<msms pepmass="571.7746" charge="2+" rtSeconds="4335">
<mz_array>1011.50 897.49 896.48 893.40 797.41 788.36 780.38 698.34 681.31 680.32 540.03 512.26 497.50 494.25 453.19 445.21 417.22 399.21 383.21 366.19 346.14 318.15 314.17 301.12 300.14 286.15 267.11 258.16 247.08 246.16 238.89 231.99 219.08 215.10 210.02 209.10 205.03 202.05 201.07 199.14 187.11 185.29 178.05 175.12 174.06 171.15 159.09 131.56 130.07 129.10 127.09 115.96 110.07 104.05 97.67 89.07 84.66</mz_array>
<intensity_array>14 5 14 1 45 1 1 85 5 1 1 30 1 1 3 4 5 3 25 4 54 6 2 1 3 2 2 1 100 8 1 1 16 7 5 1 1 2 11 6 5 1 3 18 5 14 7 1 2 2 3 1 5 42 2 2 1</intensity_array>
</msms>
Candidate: MDVVWEHAR
Estimated confidence: 99%
Theoretical neutral mass: 1141.5339 Da
Precursor mass error: +0.7 ppm
Order not shown by the fragments: none
Annotation: y1+ 175.12, y2+ 246.16, y3+ 383.21, y4+ 512.26, y5+ 698.34, y6+ 797.41, y6++ 399.21, y7+ 896.48, y8+ 1011.50, b2+ 247.08, b3+ 346.14, b4+ 445.21, y3-NH3+ 366.19, y4-H2O+ 494.25, y5-NH3+ 681.31, y6-NH3+ 780.38, a2+ 219.08, a3+ 318.15, a4+ 417.22, internal-VV-CO 171.15, internal-DV-CO 187.11, internal-VV 199.14, internal-HA 209.10, internal-DV 215.10, internal-VW-CO 258.16, internal-EH 267.11, internal-VW 286.15, internal-DVV 314.17, internal-WEH 453.19, imm(M) 104.05, imm(H) 110.07, imm(W) 159.09

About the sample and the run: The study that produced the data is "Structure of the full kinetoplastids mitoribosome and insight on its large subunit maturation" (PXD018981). Species listed for the study: Leishmania tarentolae and Trypanosoma cruzi cruzi. Cleaved with trypsin. MS used: Q Exactive.